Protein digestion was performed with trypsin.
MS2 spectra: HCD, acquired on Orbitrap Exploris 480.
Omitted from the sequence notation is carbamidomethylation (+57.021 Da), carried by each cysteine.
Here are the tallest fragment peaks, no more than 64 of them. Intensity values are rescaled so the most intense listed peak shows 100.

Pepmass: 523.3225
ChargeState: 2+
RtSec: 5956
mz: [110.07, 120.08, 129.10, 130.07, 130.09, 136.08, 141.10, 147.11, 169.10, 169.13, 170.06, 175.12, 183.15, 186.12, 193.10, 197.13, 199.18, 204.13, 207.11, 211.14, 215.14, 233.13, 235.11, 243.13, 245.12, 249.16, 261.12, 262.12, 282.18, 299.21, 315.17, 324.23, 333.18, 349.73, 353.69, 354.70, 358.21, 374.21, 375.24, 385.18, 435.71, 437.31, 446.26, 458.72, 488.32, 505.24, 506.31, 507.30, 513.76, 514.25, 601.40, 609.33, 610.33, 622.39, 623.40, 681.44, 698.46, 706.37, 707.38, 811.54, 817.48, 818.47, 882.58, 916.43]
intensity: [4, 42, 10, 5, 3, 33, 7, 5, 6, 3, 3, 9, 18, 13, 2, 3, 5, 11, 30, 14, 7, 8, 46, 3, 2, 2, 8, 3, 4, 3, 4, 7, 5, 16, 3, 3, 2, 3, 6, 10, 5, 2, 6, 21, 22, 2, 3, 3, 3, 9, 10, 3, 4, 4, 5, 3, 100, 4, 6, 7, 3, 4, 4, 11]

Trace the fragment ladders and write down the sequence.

From precursor m/z 523.3225 and charge 2+, the neutral mass comes to 1044.630 Da.

From the C-terminus, the y series, with water plus one proton (19.018) as its origin:
y1 175.12: +156.10 = R
y3 375.24: +200.12 = a mass that would fit L/I + S, or T + V
y4 488.32: +113.08 = L/I
y5 601.40: +113.08 = L/I
y6 698.46: +97.06 = P
y7 811.54: +113.08 = L/I
y8 882.58: +71.04 = A
Delta mass, final y ion to intact peptide (MH+): 163.06 = Y

From these steps alone: YALPLL[gap 200.12]R. Mass does not tell L from I, so L stands for either.

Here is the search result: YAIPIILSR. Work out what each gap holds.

LS weighs 200.116, for the gap of 200.12.
The whole peptide comes to 1044.633 Da, against 1044.630 measured.

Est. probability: 99%
Fragment ions: imm(Y) at 136.08 | y1 at 175.12 | internal IP-CO at 183.15 | a2 at 207.11 | internal IP at 211.14 | b2 at 235.11 | y2-NH3 at 245.12 | internal AIP at 282.18 | internal IPI at 324.23 | y6 2+ at 349.73 | y3-NH3 at 358.21 | y3 at 375.24 | internal IPII at 437.31 | y4 at 488.32 | y5 at 601.40 | y6-NH3 at 681.44 | y6 at 698.46 | y7 at 811.54 | y8 at 882.58